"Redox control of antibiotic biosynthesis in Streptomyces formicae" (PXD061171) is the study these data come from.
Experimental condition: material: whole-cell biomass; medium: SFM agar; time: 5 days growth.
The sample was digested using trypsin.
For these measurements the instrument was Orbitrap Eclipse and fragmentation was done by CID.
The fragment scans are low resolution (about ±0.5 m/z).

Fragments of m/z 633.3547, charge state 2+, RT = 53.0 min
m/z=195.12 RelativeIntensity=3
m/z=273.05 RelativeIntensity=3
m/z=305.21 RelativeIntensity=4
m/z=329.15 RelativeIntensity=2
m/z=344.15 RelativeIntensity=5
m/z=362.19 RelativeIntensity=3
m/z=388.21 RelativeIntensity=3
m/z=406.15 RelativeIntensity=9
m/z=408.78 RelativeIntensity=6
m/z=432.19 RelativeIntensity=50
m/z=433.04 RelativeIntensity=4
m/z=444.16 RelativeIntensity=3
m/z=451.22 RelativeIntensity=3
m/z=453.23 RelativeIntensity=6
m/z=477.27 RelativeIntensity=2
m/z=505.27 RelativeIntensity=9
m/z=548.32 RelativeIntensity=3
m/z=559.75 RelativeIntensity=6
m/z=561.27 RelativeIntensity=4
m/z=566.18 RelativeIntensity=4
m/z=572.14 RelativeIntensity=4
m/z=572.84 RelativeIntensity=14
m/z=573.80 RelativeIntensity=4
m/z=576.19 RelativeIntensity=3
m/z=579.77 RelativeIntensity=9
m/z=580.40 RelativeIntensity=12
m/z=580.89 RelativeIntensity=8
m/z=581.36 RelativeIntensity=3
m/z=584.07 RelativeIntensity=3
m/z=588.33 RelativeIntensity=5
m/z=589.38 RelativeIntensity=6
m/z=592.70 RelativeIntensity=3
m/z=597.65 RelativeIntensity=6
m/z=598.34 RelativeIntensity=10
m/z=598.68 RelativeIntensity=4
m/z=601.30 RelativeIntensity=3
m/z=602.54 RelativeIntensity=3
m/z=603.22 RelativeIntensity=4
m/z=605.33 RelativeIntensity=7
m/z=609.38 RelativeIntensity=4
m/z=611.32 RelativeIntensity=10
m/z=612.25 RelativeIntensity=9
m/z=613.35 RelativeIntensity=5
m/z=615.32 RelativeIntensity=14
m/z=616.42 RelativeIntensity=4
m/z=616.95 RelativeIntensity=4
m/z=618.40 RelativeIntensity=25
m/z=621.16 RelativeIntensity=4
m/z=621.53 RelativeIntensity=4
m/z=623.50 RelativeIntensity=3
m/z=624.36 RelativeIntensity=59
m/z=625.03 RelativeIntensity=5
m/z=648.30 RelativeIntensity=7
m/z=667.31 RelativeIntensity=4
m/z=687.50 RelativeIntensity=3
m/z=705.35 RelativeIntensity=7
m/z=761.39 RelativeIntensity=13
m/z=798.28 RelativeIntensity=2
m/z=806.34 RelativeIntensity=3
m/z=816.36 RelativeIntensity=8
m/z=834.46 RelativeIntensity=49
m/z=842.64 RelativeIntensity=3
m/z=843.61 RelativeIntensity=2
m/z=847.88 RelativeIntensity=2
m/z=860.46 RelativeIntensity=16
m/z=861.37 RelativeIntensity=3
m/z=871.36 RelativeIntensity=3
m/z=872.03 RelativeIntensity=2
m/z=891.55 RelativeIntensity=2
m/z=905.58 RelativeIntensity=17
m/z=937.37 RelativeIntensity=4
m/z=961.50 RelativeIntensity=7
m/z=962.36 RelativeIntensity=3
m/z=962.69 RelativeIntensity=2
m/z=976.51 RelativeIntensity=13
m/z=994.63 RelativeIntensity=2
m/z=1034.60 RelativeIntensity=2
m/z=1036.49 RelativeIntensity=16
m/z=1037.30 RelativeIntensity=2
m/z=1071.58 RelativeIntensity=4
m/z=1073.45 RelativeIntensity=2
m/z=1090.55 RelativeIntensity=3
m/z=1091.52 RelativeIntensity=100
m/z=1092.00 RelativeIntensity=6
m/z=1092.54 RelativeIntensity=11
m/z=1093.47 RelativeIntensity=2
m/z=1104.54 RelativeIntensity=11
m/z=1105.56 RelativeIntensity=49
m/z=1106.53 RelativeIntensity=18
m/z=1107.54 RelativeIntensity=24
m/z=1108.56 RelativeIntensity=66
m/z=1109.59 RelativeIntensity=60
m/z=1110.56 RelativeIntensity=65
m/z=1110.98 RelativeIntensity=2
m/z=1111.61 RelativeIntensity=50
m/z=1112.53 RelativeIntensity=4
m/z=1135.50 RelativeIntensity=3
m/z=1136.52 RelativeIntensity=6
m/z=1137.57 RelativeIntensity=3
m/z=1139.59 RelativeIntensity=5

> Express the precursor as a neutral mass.
M = (m/z − 1.00728) × 2 = 1264.695 Da.

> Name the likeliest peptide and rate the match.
{"[+304.2071]-TVLSEAADR": "secure"}

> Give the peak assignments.
273.05 y2-NH3
344.15 y3-NH3
406.15 b1
432.19 y4
433.04 y4 isotope
477.27 a2
505.27 b2
561.27 y5
618.40 b3
624.36 p-H2O 2+
648.30 y6
687.50 b4-H2O
705.35 b4
761.39 y7
816.36 b5-H2O
834.46 b5
860.46 y8
861.37 y8 isotope
905.58 b6
976.51 b7
1091.52 b8

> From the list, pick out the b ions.
b1, b2, b3, b4, b5, b6, b7 and b8.

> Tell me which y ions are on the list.
y4, y5, y6, y7 and y8.

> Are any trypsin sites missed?
None present.

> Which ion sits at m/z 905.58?
That peak, m/z 905.58, is b6: the first 6 residues (TVLSEA), charge 1+.